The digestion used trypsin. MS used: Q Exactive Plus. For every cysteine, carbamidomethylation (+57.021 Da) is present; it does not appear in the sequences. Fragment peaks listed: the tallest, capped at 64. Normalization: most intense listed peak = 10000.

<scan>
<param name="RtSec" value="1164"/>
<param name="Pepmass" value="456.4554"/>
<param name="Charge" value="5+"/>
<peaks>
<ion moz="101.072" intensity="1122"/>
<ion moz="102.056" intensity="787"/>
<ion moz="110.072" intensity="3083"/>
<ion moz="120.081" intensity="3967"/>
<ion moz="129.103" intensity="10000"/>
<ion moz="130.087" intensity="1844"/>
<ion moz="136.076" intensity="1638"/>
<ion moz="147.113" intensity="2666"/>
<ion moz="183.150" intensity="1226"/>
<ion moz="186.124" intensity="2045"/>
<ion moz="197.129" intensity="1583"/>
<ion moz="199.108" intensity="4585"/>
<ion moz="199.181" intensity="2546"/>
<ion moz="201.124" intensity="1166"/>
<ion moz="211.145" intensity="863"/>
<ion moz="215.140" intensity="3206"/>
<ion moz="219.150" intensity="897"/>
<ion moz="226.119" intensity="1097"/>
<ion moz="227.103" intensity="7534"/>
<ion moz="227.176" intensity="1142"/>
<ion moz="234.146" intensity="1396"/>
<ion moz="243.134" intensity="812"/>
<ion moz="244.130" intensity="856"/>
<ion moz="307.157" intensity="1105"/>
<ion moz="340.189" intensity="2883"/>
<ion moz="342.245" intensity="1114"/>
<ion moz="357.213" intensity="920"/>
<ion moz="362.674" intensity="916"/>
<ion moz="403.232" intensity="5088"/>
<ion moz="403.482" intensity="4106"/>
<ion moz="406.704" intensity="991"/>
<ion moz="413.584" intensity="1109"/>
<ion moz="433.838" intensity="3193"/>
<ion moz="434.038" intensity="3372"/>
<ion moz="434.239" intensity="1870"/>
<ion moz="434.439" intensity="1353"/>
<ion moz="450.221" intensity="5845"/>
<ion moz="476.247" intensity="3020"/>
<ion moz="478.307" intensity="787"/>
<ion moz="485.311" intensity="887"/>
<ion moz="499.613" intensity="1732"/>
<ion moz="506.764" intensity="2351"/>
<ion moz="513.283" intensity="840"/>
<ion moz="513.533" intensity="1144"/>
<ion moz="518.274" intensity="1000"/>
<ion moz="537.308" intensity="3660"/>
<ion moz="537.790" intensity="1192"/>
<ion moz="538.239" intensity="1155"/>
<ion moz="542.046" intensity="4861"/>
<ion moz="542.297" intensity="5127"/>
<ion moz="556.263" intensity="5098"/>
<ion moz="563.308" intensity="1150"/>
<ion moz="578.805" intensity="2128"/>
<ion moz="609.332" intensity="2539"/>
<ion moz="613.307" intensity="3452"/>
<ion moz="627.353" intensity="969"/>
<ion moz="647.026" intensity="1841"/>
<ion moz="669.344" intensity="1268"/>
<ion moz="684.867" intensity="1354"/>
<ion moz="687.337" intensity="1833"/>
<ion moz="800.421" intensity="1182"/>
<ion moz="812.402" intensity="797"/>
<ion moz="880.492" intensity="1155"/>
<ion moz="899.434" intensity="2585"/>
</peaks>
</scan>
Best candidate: LPEITDLKDKLISAQHNQSK, probability 0.99
Modifications: none | Theoretical neutral mass: 2277.2329 Da | Error: +3.4 ppm | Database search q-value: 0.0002 | Residues the ladder does not order: T5-D6, A14-Q15, N17-Q18
Assigned peaks: y1+ +K (147.113), y2+ +S (234.146), y4+ +NQ (476.247), y5+ +H (613.307), y5++ (307.157), y7+ +AQ (812.402), y7++ (406.704), y8+ +S (899.434), y8++ (450.221), y9++ +I (506.764), y10++ +L (563.308), y11++ +K (627.353), y12++ +D (684.867), y13+++ +K (499.613), y14+++ +L (537.308), y16+++ +TD (609.332), y17+++ +I (647.026), y19^5 +PE (433.838), b2+ +LP (211.145), b3+ +E (340.189), b6+ +ITD (669.344), b9++ +LKD (513.283), y1-H2O+ (129.103), y1-NH3+ (130.087), y6-NH3++ (362.674), a2+ (183.150), DLK internal (357.213), LKDK internal (485.311), PEITD internal (556.263), immonium Q (101.072), immonium E (102.056), immonium H (110.072), y19^5 isotope (434.038), y19^5 2nd isotope (434.239), y19^5 3rd isotope (434.439)